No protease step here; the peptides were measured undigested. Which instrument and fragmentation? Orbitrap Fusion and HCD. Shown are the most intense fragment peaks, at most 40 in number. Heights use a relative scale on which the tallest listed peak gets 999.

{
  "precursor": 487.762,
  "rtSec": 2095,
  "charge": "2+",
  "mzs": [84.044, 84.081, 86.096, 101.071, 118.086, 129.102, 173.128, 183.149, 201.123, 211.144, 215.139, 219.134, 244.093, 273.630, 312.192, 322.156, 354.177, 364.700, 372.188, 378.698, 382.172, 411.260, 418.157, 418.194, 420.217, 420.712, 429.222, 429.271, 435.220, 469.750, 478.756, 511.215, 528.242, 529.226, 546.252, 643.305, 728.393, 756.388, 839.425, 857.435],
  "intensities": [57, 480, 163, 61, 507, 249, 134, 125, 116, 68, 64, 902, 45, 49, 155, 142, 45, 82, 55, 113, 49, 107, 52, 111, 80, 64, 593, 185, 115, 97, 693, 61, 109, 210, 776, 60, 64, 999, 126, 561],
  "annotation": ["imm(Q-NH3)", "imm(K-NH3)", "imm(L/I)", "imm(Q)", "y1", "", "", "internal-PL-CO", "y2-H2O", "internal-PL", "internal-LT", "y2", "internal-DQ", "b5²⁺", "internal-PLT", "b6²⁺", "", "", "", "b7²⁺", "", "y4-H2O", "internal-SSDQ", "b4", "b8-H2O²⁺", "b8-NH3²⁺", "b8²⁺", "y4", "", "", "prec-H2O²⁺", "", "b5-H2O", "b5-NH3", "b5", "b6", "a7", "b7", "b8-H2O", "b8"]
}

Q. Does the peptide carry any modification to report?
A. Negative.

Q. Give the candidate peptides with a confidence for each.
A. KSSDQPLTV, probability 0.99

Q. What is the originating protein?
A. Targeting protein for Xklp2 (TPX2, Q9ULW0), residues 727 to 735.

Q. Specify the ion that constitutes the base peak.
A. The peak at m/z 756.388 is b7: the first 7 residues (KSSDQPL), charge 1+.